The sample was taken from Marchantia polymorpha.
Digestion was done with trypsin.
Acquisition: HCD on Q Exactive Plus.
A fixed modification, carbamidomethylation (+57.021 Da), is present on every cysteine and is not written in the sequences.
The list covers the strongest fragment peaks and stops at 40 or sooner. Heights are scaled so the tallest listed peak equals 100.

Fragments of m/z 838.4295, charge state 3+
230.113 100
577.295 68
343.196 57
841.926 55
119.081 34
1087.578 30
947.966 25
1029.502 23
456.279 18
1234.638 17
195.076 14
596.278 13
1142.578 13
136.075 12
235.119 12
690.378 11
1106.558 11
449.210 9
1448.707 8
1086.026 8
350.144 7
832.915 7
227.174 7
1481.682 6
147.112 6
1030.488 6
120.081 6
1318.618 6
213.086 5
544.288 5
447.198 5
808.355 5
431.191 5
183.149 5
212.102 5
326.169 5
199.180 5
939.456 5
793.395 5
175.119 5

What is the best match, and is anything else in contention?
TQLLYPDPHDVFPSNVLPGFEK
P(correct): 99%

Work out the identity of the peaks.
y1 at 147.112; y5 at 577.295; y6 at 690.378; y10 at 1087.578; y10²⁺ at 544.288; y11 at 1234.638; y14²⁺ at 793.395; y15²⁺ at 841.926; y17²⁺ at 947.966; y18²⁺ at 1029.502; y19²⁺ at 1086.026; y20²⁺ at 1142.578; b2 at 230.113; b3 at 343.196; b4 at 456.279; y15-H2O²⁺ at 832.915; y17-NH3²⁺ at 939.456; b2-H2O at 212.102; b2-NH3 at 213.086; b3-NH3 at 326.169; LL-CO internal at 199.180; LL internal at 227.174; PH internal at 235.119; DPH internal at 350.144; PGFE internal at 431.191; PDPH internal at 447.198; PHDV internal at 449.210; PHDVF internal at 596.278; F immonium at 120.081; Y immonium at 136.075